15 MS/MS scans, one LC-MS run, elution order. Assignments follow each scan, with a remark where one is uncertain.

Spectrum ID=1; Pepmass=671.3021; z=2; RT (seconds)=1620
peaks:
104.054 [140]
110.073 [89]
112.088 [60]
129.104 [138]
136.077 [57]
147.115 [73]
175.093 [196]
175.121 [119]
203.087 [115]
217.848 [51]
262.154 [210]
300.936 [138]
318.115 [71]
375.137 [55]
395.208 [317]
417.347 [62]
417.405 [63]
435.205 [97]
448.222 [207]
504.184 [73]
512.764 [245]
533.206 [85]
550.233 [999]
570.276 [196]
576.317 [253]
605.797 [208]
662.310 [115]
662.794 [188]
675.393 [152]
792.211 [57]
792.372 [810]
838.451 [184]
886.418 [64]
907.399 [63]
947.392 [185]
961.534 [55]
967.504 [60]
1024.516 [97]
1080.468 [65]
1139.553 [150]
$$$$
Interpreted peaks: 550.233 [b4] | 792.372 [y7] | 395.208 [y3] | 662.794 [prec-17^2] | 947.392 [b8] | 175.121 [y1] | 435.205 [b3] | 533.206 [b4-17] | 907.399 [y8] | 112.088 [Imm-R-17] | 136.077 [Imm-Y]
Candidates, best first:
1) RYDDPQGDYGR (0.75)

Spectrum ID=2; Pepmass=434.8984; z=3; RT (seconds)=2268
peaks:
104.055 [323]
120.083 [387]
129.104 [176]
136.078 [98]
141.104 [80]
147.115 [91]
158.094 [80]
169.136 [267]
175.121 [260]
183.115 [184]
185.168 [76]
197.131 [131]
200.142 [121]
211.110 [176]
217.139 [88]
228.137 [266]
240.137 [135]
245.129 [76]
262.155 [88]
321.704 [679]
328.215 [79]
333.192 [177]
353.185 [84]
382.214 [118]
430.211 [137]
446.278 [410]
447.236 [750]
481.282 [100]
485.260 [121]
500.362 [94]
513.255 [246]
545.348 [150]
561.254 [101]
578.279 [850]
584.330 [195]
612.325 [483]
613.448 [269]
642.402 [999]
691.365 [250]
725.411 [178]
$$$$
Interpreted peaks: 578.279 [y5] | 447.236 [y4] | 612.325 [b6] | 104.055 [Imm-M] | 175.121 [y1] | 691.365 [y6] | 513.255 [b5] | 584.330 [a6] | 725.411 [b7] | 333.192 [y3] | 430.211 [y4-17] | 485.260 [a5] | 382.214 [int KD[Dehydrated]GV] | 561.254 [y5-17] | 262.155 [y2] | 353.185 [int D[Dehydrated]GVV] | 158.094 [y1-17] | 245.129 [y2-17]
Candidates, best first:
1) MKD[Dehydrated]GVVIMNASR (0.85)
Modifications: dehydration on D3 | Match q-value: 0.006 | Residues the ladder does not order: M1-V5

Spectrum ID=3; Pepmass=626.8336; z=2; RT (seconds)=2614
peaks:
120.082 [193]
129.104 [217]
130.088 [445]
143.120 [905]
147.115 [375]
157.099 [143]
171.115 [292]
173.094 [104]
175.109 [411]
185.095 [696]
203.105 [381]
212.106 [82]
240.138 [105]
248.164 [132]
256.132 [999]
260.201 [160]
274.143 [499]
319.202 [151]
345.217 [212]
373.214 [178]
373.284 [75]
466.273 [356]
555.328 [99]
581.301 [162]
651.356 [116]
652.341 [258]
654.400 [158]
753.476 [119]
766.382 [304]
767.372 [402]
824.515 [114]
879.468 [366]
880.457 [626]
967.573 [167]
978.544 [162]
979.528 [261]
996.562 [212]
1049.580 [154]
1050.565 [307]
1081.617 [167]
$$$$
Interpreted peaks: 256.132 [b3-18] | 143.120 [int AV-28] | 185.095 [b2-18] | 880.457 [y8] | 274.143 [b3] | 130.088 [y1-17] | 175.109 [a2] | 767.372 [y7] | 203.105 [b2] | 147.115 [y1] | 466.273 [y4] | 1050.565 [y10] | 171.115 [int AV] | 979.528 [y9] | 652.341 [y6] | 129.104 [y1-18] | 345.217 [a4] | 120.082 [Imm-F] | 373.214 [b4] | 581.301 [y5] | 319.202 [y3] | 248.164 [y2] | 173.094 [int TA]
Candidates, best first:
1) TTAVLDAN[Deamidated]FATK (0.99)
Modifications: deamidation on N8 | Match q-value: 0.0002 | Residues the ladder does not order: none

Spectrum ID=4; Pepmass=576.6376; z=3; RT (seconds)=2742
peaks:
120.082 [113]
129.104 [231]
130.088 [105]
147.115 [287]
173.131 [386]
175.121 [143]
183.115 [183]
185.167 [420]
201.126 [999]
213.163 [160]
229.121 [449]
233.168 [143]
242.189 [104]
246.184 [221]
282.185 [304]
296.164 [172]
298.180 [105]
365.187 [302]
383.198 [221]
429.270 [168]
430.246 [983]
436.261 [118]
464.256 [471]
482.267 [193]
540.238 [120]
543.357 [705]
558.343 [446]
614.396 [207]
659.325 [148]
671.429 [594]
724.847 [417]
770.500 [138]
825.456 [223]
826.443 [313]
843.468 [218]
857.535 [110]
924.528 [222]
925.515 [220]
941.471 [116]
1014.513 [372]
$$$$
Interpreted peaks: 185.167 [a2] | 1014.513 [y8] | 213.163 [b2] | 175.121 [y1] | 120.082 [Imm-F]
Candidates, best first:
1) LVESGNIPDETFLHR picked at isotope +1 (0.30)

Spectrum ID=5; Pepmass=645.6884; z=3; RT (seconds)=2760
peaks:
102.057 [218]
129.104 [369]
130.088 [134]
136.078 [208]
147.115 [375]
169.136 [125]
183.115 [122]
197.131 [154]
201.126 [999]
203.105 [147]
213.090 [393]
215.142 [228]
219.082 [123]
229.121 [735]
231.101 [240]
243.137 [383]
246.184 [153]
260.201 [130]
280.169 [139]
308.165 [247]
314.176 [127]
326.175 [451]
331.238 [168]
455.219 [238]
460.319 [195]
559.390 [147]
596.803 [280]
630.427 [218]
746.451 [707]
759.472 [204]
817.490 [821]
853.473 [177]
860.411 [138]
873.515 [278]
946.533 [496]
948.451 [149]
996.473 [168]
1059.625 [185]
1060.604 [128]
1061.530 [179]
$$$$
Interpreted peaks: 201.126 [a2] | 229.121 [b2] | 147.115 [y1] | 129.104 [y1-18] | 873.515 [y8] | 102.057 [Imm-E] | 630.427 [y6] | 136.078 [Imm-Y] | 759.472 [y7] | 460.319 [y4] | 1061.530 [b9] | 853.473 [y15^2] | 246.184 [y2] | 948.451 [b8] | 559.390 [y5] | 130.088 [y1-17]
Candidates, best first:
1) VEAEKNYNLNEAVTLVK picked at isotope +1 (0.99)
Modifications: none | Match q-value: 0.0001 | Organism: Leuconostoc gasicomitatum | Residues the ladder does not order: V1-E2, A3-N8, T14-L15

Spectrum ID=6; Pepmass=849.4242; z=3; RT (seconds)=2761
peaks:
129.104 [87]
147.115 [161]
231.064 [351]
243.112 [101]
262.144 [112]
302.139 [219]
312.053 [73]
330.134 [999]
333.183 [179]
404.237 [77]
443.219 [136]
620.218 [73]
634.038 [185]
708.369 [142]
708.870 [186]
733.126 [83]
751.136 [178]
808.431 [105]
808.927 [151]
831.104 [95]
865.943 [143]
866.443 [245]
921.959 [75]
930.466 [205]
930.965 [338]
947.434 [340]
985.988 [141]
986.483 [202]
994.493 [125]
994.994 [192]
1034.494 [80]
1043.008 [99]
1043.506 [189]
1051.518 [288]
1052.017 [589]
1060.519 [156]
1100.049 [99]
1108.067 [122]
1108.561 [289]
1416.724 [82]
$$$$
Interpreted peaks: 330.134 [b3] | 1052.017 [y19^2 isotope] | 231.064 [b2] | 930.965 [y17^2 isotope] | 1108.561 [y20^2 isotope] | 1051.518 [y19^2] | 866.443 [y16^2 isotope] | 302.139 [a3] | 930.466 [y17^2] | 986.483 [y18-17^2 isotope] | 994.994 [y18^2 isotope] | 1043.506 [y19-17^2 isotope] | 708.870 [y13^2 isotope] | 333.183 [y3] | 147.115 [y1] | 808.927 [y15^2 isotope] | 865.943 [y16^2] | 708.369 [y13^2] | 985.988 [y18-17^2] | 443.219 [b4] | 994.493 [y18^2] | 1108.067 [y20^2] | 262.144 [y2] | 808.431 [y15^2] | 243.112 [int NQ] | 1043.008 [y19-17^2] | 129.104 [y1-18] | 921.959 [y17-17^2]
Candidates, best first:
1) DDVLNQEDSLGLNEAEKNNIADK picked at isotope +2 (0.98)
Modifications: none | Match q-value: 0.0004 | Organism: Leuconostoc gasicomitatum | Residues the ladder does not order: S9-L10, G11-I20

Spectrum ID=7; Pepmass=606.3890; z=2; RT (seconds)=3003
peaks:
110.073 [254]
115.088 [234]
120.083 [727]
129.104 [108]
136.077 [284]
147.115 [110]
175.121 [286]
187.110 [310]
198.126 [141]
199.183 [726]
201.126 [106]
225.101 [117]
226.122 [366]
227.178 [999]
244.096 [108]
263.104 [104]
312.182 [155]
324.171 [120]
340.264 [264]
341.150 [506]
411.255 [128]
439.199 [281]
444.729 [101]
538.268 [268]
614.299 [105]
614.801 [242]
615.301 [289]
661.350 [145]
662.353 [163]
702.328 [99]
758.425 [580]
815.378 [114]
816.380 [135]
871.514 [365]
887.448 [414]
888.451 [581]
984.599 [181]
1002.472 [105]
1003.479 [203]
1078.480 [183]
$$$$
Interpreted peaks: 227.178 [b2] | 199.183 [a2] | 758.425 [y8] | 871.514 [y9] | 340.264 [b3] | 984.599 [y10] | 147.115 [y1] | 129.104 [y1-18] | 201.126 [y2-17]
Candidates, best first:
1) LLILGANGQIAK picked at isotope +1 (0.85)
Modifications: none | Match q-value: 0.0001 | Residues the ladder does not order: G5-A11

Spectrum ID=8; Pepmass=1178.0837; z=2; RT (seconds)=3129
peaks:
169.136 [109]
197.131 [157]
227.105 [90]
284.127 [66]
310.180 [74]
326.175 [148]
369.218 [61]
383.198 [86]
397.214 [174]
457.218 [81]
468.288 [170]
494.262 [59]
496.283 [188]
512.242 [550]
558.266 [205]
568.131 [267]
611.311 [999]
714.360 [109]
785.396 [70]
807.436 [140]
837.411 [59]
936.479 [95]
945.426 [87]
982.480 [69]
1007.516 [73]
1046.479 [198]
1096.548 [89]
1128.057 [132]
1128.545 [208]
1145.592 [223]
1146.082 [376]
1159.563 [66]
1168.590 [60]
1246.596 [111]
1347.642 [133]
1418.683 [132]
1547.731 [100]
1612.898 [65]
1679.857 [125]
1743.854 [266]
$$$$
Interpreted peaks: 785.396 [y6]
Candidates, best first:
1) EELDADINESLIVEYYNRLG (0.20)
2) M[Oxidation]DTN[Deamidated]YTPSAQNVLVLAQEQSK picked at isotope +1 (0.10)
3) M[Oxidation]DTNYTPSAQNVLVLAQEQSK picked at isotope +2 (0.10)
4) M[Oxidation]DTNYTPSAQN[Deamidated]VLVLAQEQSK picked at isotope +1 (0.10)

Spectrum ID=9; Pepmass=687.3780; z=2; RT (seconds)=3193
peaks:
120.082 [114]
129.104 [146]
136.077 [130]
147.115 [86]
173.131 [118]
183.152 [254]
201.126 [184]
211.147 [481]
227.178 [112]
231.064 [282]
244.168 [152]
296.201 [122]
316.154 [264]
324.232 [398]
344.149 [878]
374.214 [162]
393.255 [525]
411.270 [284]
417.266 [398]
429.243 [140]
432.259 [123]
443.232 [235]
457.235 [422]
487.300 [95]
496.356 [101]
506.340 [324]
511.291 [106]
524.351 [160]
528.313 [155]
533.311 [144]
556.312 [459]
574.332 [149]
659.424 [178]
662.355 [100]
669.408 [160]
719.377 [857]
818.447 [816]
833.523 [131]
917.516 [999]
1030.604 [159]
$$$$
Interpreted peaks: 917.516 [y9] | 344.149 [b3] | 719.377 [y7] | 818.447 [y8] | 457.235 [b4] | 231.064 [b2] | 316.154 [a3] | 201.126 [int LS] | 1030.604 [y10] | 533.311 [y5] | 429.243 [a4] | 432.259 [y4] | 173.131 [int LS-28] | 227.178 [int LI] | 662.355 [y6]
Candidates, best first:
1) N[Deamidated]DLIVVGETGLSR (0.98)
Modifications: deamidation on N1 | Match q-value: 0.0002 | Residues the ladder does not order: N1-D2, G10-R13

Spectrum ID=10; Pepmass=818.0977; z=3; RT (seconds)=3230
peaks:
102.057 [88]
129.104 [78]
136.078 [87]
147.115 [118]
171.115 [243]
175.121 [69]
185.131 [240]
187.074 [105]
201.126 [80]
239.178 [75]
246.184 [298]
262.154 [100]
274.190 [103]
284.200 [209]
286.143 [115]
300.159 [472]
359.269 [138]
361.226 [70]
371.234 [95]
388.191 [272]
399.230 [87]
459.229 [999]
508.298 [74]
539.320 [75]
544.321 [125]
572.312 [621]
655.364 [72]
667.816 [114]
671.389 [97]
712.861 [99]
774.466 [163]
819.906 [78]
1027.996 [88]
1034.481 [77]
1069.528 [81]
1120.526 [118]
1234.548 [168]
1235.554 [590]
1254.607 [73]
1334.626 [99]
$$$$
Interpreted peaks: 185.131 [b2] | 284.200 [b3] | 274.190 [y2] | 1027.996 [y21^2] | 102.057 [Imm-E] | 1254.607 [y12] | 175.121 [y1]
Candidates, best first:
1) IAVLGAGSWGTALANTAAENGHDVR picked at isotope +1 (0.60)

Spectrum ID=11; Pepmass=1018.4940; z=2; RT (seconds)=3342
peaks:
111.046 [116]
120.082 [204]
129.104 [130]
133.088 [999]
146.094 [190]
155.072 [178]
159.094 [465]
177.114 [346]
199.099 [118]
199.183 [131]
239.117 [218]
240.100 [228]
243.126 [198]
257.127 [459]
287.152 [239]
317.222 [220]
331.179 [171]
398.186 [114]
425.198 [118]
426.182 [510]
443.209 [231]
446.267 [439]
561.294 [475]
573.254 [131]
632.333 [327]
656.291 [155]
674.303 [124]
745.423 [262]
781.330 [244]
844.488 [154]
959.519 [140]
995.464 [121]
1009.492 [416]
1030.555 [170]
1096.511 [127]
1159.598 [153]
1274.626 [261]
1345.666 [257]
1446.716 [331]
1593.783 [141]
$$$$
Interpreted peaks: 426.182 [b3-17] | 561.294 [y5] | 159.094 [Imm-W] | 257.127 [b2] | 446.267 [y4] | 1009.492 [prec-18^2] | 1446.716 [y14] | 632.333 [y6] | 745.423 [y7] | 1274.626 [y12] | 1345.666 [y13] | 443.209 [b3] | 240.100 [b2-17] | 317.222 [y3] | 239.117 [b2-18] | 120.082 [Imm-F] | 1030.555 [y10] | 844.488 [y8] | 1159.598 [y11] | 1593.783 [y15] | 959.519 [y9] | 573.254 [b4-17] | 129.104 [y1-18] | 674.303 [b5-17] | 425.198 [b3-18]
Candidates, best first:
1) QQWFTADEADVLAN[Deamidated]EGLK (0.99)
Modifications: deamidation on N14 | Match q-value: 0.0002 | Residues the ladder does not order: G16-K18

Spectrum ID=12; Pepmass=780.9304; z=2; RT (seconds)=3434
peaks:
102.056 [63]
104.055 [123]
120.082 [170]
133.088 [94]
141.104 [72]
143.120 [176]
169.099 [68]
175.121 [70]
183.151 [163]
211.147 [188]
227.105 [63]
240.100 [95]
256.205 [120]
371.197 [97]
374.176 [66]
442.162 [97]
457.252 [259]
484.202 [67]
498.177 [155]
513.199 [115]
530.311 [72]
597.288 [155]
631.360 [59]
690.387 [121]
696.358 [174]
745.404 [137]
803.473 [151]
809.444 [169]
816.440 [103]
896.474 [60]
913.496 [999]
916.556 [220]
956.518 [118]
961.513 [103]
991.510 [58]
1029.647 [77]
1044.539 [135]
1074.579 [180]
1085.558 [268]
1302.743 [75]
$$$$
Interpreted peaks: 916.556 [y8] | 803.473 [y7] | 690.387 [y6] | 513.199 [b5-18] | 442.162 [b4-18] | 240.100 [b2-18] | 1029.647 [y9] | 1302.743 [y12] | 175.121 [y1] | 102.056 [a1]
Candidates, best first:
1) EQSDAIILSLSEVR picked at isotope +1 (0.90)
Modifications: none | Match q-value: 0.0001 | Residues the ladder does not order: E1-Q2, S3-A5, S9-V13

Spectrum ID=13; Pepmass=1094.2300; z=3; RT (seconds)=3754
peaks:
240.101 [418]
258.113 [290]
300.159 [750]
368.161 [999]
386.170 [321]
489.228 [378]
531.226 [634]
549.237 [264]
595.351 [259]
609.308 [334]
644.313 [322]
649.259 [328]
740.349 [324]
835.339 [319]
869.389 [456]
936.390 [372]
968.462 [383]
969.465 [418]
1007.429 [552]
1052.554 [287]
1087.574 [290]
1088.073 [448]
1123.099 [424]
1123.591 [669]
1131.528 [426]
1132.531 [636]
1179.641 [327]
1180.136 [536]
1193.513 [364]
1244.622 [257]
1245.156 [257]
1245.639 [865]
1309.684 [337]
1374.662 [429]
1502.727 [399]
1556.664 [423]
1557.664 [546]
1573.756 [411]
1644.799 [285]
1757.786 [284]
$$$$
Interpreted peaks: 368.161 [b3-18] | 1245.639 [y23^2] | 300.159 [int EGI] | 1123.591 [y21^2] | 531.226 [b4-18] | 1180.136 [y22^2] | 1088.073 [y20^2] | 240.101 [b2-18] | 1309.684 [y24^2] | 644.313 [b5-18] | 386.170 [b3] | 258.113 [b2] | 1052.554 [y19^2] | 549.237 [b4] | 595.351 [y5]
Candidates, best first:
1) EQQYLQMLAANQVEGIITSSHN[Deamidated]LDIATYK picked at isotope +1 (0.20)
2) EQQYLQMLAAN[Deamidated]QVEGIITSSHNLDIATYK picked at isotope +1 (0.20)
3) EQQYLQ[Deamidated]MLAANQVEGIITSSHNLDIATYK picked at isotope +1 (0.05)
4) EQQYLQMLAANQ[Deamidated]VEGIITSSHNLDIATYK picked at isotope +1 (0.05)

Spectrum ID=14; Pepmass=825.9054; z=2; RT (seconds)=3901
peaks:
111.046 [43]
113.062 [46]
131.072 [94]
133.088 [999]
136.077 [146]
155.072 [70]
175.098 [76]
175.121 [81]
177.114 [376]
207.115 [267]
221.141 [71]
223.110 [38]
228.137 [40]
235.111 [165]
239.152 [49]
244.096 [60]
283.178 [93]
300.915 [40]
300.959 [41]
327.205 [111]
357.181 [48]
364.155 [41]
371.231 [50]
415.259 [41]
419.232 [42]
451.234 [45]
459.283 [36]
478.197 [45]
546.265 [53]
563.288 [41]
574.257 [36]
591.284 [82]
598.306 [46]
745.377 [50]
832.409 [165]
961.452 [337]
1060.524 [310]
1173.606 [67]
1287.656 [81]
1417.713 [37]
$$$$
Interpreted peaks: 961.452 [y7] | 1060.524 [y8] | 207.115 [a2] | 832.409 [y6] | 235.111 [b2] | 136.077 [Imm-Y] | 327.205 [int NLV] | 591.284 [b5] | 1287.656 [y10] | 175.121 [y1] | 1173.606 [y9] | 244.096 [int EN] | 745.377 [y5] | 357.181 [int ENL] | 598.306 [y4] | 478.197 [b4] | 451.234 [y3] | 364.155 [b3] | 563.288 [a5] | 228.137 [int NL] | 574.257 [b5-17]
Candidates, best first:
1) AYENLVESFFFER (0.99)
Modifications: none | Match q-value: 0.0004 | Residues the ladder does not order: A1-Y2, F11-E12

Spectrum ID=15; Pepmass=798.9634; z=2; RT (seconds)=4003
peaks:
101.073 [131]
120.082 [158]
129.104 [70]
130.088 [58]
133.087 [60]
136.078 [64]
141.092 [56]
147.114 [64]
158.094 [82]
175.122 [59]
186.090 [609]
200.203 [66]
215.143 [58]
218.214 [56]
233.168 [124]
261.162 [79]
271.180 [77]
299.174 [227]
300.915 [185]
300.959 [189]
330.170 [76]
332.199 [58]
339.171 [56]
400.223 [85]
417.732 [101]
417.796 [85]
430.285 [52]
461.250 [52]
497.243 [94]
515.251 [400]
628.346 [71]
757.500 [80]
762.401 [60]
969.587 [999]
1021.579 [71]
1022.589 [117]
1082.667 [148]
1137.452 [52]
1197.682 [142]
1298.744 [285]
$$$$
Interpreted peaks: 969.587 [y9] | 186.090 [b2] | 515.251 [b5] | 1298.744 [y12] | 299.174 [b3] | 1082.667 [y10] | 101.073 [a1] | 497.243 [b5-18] | 400.223 [b4] | 158.094 [a2] | 757.500 [y7] | 271.180 [a3] | 330.170 [int ITD] | 175.122 [y1] | 215.143 [int IT] | 430.285 [y4]
Candidates, best first:
1) [Carbamidomethyl]-AGITDLPDTLLAAIR (0.75)

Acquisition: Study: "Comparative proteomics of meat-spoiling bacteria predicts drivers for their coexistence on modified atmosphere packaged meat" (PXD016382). Sample details: material: bacterial cells; medium: meat simulation medium; time: exponential growth phase. Digest: trypsin. Fragmentation: HCD; instrument: Q Exactive HF-X.